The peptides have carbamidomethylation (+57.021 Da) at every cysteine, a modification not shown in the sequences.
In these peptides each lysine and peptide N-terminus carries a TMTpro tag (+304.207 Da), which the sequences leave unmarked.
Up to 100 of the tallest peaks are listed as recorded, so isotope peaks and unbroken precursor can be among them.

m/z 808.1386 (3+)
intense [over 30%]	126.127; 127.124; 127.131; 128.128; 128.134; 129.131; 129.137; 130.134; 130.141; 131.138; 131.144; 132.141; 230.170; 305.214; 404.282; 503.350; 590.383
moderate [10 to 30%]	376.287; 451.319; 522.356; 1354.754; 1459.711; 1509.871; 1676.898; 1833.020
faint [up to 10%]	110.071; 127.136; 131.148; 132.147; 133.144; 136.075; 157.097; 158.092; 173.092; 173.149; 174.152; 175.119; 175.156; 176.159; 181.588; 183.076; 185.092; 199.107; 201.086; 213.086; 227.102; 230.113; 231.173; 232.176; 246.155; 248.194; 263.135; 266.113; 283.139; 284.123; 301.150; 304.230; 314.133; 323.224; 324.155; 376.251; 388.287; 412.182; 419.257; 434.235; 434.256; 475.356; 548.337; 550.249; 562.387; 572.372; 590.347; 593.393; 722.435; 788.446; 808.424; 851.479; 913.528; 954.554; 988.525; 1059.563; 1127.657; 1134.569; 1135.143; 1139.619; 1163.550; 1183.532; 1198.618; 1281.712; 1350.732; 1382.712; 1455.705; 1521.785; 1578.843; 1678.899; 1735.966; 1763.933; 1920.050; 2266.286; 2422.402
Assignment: VVSPPEPEKEEAAK [firm, 99%]
PTMs: only the fixed ones
Calculated monoisotopic mass: 2421.3937 Da
Error: +0.1 ppm
Bonds covered: 11 of 13
Protein's organism: Mus musculus
Residues whose order the peaks leave open: P5-E6, P7-E8
Assigned peaks:
mz,ion
126.127,reporter
127.124,reporter
127.131,reporter
127.136,reporter
128.128,reporter
128.134,reporter
129.131,reporter
129.137,reporter
130.134,reporter
130.141,reporter
131.138,reporter
131.144,reporter
131.148,reporter
132.141,reporter
132.147,reporter
133.144,reporter
157.097,internal-SP-CO
173.092,internal-EA-CO
183.076,internal-EA-H2O
185.092,internal-SP
199.107,internal-PE-CO
201.086,internal-EA
227.102,internal-PE
305.214,tag ion
324.155,internal-PPE
376.287,a(1)
404.282,b(1)
451.319,y(1)
475.356,a(2)
503.350,b(2)
522.356,y(2)
550.249,internal-PPEPE
562.387,a(3)
572.372,b(3)-H2O
590.383,b(3)
593.393,y(3)
722.435,y(4)
788.446,internal-EPEK
851.479,y(5)
913.528,b(6)
988.525,internal-PEKEEA
1139.619,b(8)
1509.871,y(8)
1735.966,y(10)
1833.020,y(11)
1920.050,y(12)
2422.402,parent

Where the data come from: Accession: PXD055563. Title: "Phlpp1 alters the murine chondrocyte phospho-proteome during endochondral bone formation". The sample material stems from Mus musculus. Protein cleavage by trypsin. Spectra from Orbitrap Fusion Lumos.